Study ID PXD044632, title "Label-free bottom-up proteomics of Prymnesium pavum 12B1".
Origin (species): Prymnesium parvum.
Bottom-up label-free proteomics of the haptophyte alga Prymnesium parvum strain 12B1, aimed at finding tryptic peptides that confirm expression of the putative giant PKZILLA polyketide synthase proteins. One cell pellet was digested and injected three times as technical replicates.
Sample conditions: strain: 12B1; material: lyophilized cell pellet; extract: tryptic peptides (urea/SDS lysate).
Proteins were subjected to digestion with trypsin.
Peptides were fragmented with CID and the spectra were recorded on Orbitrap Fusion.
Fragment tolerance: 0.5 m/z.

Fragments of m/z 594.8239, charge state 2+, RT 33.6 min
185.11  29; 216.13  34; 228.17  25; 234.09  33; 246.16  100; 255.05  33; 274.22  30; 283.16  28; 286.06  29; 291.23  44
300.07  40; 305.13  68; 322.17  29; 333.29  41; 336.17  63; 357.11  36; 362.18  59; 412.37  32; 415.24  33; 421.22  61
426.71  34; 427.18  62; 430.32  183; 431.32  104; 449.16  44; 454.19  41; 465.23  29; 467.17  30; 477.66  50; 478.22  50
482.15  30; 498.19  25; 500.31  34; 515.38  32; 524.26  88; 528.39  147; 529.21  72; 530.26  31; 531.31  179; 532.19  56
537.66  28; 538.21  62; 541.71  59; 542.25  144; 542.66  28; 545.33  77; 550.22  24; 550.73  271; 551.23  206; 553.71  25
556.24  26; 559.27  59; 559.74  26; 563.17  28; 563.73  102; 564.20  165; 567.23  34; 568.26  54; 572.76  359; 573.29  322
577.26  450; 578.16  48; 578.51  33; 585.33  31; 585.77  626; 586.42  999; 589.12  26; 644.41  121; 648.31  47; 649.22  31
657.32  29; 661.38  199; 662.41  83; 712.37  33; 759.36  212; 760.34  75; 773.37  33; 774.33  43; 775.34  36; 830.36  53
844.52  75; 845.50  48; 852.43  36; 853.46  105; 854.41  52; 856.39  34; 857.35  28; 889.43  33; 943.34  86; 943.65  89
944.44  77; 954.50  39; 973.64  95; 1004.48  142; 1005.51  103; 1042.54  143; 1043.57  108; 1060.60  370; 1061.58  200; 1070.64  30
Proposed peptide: KSEAEVDAIVK - 0.99
Modified residues: none; Formula: C51H89N13O19; Mass error: -5.5 ppm; Bond coverage: 9 of 10; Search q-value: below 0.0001; Protein's organism: Prymnesium parvum; Measured neutral mass: 1187.633 Da
Ions assigned: 246.16 = y2 | 430.32 = y4 | 644.41 = y6 | 773.37 = y7 | 844.52 = y8 | 973.64 = y9 | 1060.60 = y10 | 216.13 = b2 | 759.36 = b7 | 830.36 = b8 | 943.34 = b9 | 1042.54 = b10 | 228.17 = y2-H2O | 528.39 = y5-NH3 or b5-NH3 | 585.77 = parent-H2O 2+ | 760.34 = b7 iso1 | 845.50 = y8 iso1 | 1061.58 = y10 iso1